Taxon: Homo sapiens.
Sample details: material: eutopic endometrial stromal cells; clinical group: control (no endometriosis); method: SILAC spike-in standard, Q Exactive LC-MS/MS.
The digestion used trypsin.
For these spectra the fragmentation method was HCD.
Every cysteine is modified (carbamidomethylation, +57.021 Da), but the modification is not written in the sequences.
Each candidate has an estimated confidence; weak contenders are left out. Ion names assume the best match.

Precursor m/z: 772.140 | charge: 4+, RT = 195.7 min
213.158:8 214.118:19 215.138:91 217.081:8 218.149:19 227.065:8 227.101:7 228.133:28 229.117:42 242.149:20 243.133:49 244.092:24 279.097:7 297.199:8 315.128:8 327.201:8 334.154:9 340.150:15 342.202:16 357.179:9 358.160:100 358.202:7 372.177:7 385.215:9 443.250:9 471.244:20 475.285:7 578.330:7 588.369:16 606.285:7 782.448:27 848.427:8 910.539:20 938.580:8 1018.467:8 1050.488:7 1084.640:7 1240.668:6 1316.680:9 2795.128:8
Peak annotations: y2 (218.149), y5 (475.285), y6 (588.369), y8 (782.448), y9 (910.539), y12 (1316.680), b2 (243.133), b3 (358.160), b4 (471.244), b3-18 (340.150), a2 (215.138), a4 (443.250), internal LN (228.133), internal DL (229.117), internal LQ (242.149), internal QD (244.092), internal QDA (315.128), internal DLL (342.202)
Top hit: LEDLLQDAQDEKEQLNEYKGHLSGLAK as its M+1 isotope
Reliability: about even, 40%
Other possibilities: LEDLLQ[Deamidated]DAQDEKEQLNEYKGHLSGLAK (less likely, 15%); LEDLLQDAQ[Deamidated]DEKEQLNEYKGHLSGLAK (less likely, 15%); LEDLLQDAQDEKEQ[Deamidated]LNEYKGHLSGLAK (less likely, 15%)
Taxon: Homo sapiens
Neutral mass: 3084.531 Da (M+1 peak)